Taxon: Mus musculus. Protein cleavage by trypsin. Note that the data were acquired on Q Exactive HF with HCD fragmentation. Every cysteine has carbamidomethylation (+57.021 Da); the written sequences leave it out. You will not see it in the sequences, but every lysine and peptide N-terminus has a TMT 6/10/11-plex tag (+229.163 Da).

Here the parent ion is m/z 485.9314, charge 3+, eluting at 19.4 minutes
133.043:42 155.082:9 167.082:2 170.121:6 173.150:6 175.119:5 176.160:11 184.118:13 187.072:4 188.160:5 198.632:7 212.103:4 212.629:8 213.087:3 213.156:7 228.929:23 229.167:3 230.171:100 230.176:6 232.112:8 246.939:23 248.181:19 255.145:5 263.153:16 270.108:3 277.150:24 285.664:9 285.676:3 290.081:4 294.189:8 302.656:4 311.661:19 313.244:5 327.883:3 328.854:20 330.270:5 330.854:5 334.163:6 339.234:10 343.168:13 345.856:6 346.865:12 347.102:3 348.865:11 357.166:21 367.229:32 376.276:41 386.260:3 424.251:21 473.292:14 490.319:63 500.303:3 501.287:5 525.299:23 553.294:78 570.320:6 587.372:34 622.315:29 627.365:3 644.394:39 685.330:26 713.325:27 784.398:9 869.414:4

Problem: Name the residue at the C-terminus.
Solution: K = lysine.

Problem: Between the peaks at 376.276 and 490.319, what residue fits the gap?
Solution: The distance between the peaks is 114.043, which fits the residue mass of asparagine (N), 114.043.

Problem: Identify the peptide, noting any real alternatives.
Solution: HGECVGPNK
Confidence: secure, 99%
Close rivals: n/a

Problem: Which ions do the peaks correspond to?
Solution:
133.04,immonium C(cam)
155.08,internal GP
184.12,b1^2+
187.07,internal GE
212.10,internal PN
212.63,b2^2+
230.17,cleaved tag
277.15,b3^2+
285.68,y3-NH3^2+
290.08,internal EC
294.19,y3^2+
339.23,a1
347.10,internal GEC
357.17,b4^2+
367.23,b1
376.28,y1
424.25,b2
473.29,y2-NH3
490.32,y2
525.30,a3
553.29,b3
587.37,y3
627.37,y4-NH3
644.39,y4
685.33,a4
713.33,b4
869.41,b6

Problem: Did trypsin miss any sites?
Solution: There are none.

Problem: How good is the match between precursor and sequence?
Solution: The computed m/z is 485.9308; the error is therefore +1.2 ppm.